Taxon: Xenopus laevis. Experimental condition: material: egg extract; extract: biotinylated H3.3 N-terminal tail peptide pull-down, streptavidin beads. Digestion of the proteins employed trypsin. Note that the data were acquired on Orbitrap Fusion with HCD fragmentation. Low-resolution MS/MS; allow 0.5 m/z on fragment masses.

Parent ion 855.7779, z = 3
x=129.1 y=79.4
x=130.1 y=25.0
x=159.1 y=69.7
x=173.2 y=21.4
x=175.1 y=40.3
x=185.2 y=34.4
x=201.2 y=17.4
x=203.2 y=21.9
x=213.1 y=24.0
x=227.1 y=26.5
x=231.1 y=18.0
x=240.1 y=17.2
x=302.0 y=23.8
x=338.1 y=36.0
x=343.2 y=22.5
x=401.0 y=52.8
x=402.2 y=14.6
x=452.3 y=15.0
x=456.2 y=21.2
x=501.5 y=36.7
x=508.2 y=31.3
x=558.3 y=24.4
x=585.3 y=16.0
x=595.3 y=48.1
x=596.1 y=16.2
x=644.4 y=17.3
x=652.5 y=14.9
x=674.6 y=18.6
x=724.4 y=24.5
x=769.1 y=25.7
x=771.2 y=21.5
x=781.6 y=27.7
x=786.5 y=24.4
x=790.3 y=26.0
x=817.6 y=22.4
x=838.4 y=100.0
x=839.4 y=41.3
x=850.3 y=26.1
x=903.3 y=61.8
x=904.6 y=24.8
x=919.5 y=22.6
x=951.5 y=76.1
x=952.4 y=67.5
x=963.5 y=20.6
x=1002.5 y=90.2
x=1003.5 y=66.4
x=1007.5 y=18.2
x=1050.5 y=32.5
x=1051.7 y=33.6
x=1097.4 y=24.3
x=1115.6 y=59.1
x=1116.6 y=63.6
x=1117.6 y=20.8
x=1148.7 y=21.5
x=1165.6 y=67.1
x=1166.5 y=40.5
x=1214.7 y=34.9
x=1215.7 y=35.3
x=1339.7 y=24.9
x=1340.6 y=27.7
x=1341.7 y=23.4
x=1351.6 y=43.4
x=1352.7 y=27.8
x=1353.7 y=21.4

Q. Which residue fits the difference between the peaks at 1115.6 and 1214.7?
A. A residue mass of 99.1, that of valine (V), matches the observed gap of 99.1.

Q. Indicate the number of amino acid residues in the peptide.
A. 23 residues.

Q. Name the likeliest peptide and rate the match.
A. LVSGSKDTDVIVWDVINESGLYR
Assignment confidence: 99%
Runners-up: none close

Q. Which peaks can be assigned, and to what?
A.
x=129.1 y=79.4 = unknown
x=130.1 y=25.0 = unknown
x=159.1 y=69.7 = Imm-W
x=173.2 y=21.4 = unknown
x=175.1 y=40.3 = y1
x=185.2 y=34.4 = a2
x=201.2 y=17.4 = unknown
x=203.2 y=21.9 = unknown
x=213.1 y=24.0 = b2
x=227.1 y=26.5 = unknown
x=231.1 y=18.0 = unknown
x=240.1 y=17.2 = unknown
x=302.0 y=23.8 = unknown
x=338.1 y=36.0 = y2
x=343.2 y=22.5 = unknown
x=401.0 y=52.8 = unknown
x=402.2 y=14.6 = unknown
x=452.3 y=15.0 = b9++
x=456.2 y=21.2 = unknown
x=501.5 y=36.7 = unknown
x=508.2 y=31.3 = y4
x=558.3 y=24.4 = b11++
x=585.3 y=16.0 = unknown
x=595.3 y=48.1 = y5
x=596.1 y=16.2 = y5 13C
x=644.4 y=17.3 = unknown
x=652.5 y=14.9 = unknown
x=674.6 y=18.6 = unknown
x=724.4 y=24.5 = y6
x=769.1 y=25.7 = unknown
x=771.2 y=21.5 = unknown
x=781.6 y=27.7 = unknown
x=786.5 y=24.4 = unknown
x=790.3 y=26.0 = unknown
x=817.6 y=22.4 = unknown
x=838.4 y=100.0 = y7
x=839.4 y=41.3 = y7 13C
x=850.3 y=26.1 = unknown
x=903.3 y=61.8 = b9
x=904.6 y=24.8 = unknown
x=919.5 y=22.6 = unknown
x=951.5 y=76.1 = y8
x=952.4 y=67.5 = unknown
x=963.5 y=20.6 = unknown
x=1002.5 y=90.2 = b10
x=1003.5 y=66.4 = b10 13C
x=1007.5 y=18.2 = unknown
x=1050.5 y=32.5 = y9
x=1051.7 y=33.6 = unknown
x=1097.4 y=24.3 = unknown
x=1115.6 y=59.1 = b11
x=1116.6 y=63.6 = unknown
x=1117.6 y=20.8 = unknown
x=1148.7 y=21.5 = unknown
x=1165.6 y=67.1 = y10
x=1166.5 y=40.5 = y10 13C
x=1214.7 y=34.9 = b12
x=1215.7 y=35.3 = unknown
x=1339.7 y=24.9 = unknown
x=1340.6 y=27.7 = unknown
x=1341.7 y=23.4 = unknown
x=1351.6 y=43.4 = y11
x=1352.7 y=27.8 = y11 13C
x=1353.7 y=21.4 = unknown

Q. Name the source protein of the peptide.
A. WD repeat-containing protein 3 (wdr3.S, Q52L18), residues 122 to 144; the same sequence is also encoded elsewhere (other genes: 2).

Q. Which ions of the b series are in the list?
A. b2, b9, b10, b11 and b12.

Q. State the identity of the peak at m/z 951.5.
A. What appears at m/z 951.5 is y8, namely the last 8 residues (INESGLYR), charge 1+.